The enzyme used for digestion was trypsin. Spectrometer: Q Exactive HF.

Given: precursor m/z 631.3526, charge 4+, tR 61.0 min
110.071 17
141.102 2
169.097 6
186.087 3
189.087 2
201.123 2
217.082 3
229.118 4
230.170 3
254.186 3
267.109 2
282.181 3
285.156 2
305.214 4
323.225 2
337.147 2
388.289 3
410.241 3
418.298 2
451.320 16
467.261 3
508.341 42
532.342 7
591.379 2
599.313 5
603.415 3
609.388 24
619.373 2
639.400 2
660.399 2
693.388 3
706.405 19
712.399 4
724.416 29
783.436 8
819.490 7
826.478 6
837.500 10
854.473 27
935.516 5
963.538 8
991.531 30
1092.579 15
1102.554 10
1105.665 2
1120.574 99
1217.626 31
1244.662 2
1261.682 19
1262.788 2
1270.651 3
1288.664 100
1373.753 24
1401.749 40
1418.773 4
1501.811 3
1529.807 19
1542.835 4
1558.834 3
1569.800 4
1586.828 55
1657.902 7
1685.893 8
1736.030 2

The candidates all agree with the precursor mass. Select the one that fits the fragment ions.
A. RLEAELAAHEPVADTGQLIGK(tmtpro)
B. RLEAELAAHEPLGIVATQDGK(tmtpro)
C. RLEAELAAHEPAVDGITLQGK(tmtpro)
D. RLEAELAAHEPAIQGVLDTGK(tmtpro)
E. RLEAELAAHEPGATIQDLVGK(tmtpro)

RLEAELAAHEPAIQGVLDTGK(tmtpro), option D. Matches (b and y ions) = 9 for A, 9 for B, 10 for C, 17 for D and 9 for E.

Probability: 99%
Explained peaks:
110.071	Imm-H
141.102	int PA-CO
169.097	int PA
186.087	int QG
189.087	int DT-CO
201.123	int LD-CO
217.082	int DT
229.118	int LD
267.109	int HE
282.181	int PAI
285.156	int QGV
305.214	cleaved tag
410.241	int PAIQ
451.320	y1
467.261	int PAIQG
508.341	y2
591.379	y3-H2O
599.313	b5
609.388	y3
706.405	y4-H2O
712.399	b6
724.416	y4
783.436	b7
819.490	y5-H2O
826.478	a8
837.500	y5
854.473	b8
963.538	a9
991.531	b9
1092.579	a10
1102.554	b10-H2O
1120.574	b10
1217.626	b11
1270.651	b12-H2O
1288.664	b12
1373.753	a13
1401.749	b13
1501.811	a14
1529.807	b14
1558.834	a15
1569.800	b15-NH3
1586.828	b15
1657.902	a16
1685.893	b16